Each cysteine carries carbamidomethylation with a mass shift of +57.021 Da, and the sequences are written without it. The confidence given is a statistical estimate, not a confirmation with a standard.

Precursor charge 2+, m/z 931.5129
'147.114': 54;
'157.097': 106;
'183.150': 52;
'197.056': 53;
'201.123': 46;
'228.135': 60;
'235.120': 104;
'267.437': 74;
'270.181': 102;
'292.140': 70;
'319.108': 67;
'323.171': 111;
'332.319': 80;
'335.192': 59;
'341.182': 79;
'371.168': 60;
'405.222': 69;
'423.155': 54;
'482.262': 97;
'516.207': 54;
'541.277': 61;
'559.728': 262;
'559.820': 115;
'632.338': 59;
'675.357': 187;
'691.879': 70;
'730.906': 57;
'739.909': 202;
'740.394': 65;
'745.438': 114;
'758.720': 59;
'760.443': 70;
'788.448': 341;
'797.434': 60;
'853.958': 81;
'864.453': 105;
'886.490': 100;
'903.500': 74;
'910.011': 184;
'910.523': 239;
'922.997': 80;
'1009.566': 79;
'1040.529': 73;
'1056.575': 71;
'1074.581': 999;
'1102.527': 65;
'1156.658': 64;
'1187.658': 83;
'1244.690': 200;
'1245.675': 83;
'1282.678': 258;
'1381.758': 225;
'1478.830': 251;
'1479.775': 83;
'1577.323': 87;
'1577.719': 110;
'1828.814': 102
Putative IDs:
  (carb)-ILNPHGIPLGPLDFSTK (confidence 99%)
Modifications: carbamylation on the N-terminus | Calculated mass: 1861.0098 Da | Intensity explained: 49% | From protein: Serine/threonine-protein kinase VRK2 (VRK2, Q86Y07) | Residues: 312-328 | Taxon: Homo sapiens | Order not shown by the fragments: P8-L9, G10-D13, S15-T16
Peak annotations: y1 at 147.114 | y3 at 335.192 | y4 at 482.262 | y8 at 864.453 | y10 at 1074.581 | y11 at 1187.658 | y12 at 1244.690 | y13 at 1381.758 | y14++ at 739.909 | b1 at 157.097 | b2 at 270.181 | b6 at 675.357 | b7 at 788.448 | y10-H2O at 1056.575 | y14-H2O++ at 730.906 | a7 at 760.443 | prec-NH3++ at 922.997 | int(LN) at 228.135 | int(PH) at 235.120 | int(PHG) at 292.140 | int(PHGI) at 405.222

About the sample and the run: The sample originates from Homo sapiens. Sample conditions: strain: NB4; material: cells; medium: RPMI-1640; method: label-free nanoLC-MS/MS, Q Exactive, Top10 HCD. Protease: trypsin. Dissociation method: HCD.